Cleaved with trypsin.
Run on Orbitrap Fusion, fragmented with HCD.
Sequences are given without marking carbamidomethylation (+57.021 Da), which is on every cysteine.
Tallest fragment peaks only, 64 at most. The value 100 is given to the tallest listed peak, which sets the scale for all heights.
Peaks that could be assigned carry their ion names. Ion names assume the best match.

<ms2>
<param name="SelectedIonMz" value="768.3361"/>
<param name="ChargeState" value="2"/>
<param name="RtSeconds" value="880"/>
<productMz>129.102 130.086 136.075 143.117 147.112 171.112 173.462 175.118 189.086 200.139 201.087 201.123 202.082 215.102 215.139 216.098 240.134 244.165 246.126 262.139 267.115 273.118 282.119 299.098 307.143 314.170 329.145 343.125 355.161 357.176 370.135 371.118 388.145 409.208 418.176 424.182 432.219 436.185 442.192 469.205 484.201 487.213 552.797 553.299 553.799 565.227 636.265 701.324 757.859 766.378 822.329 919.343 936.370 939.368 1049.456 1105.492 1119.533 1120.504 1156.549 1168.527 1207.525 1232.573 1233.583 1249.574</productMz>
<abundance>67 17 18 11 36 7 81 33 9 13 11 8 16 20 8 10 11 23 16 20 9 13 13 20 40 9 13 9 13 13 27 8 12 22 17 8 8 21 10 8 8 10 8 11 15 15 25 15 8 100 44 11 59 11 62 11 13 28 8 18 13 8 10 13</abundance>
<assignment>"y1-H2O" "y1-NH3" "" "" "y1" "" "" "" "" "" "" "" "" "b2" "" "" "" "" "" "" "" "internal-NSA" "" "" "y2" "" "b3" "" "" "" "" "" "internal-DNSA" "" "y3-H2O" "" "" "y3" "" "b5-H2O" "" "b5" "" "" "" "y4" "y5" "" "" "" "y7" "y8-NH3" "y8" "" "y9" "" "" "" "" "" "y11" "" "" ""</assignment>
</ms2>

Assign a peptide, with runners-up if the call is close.
VDNSALNGEAEECK (confidence 0.99)

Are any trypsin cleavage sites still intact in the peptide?
No site was missed.

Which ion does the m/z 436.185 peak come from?
m/z 436.185 is assigned as y3, that is, the last 3 residues (ECK), charge 1+.

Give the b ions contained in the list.
b2, b3 and b5.

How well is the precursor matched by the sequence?
Against the calculated m/z of 768.3358, the error is +0.5 ppm.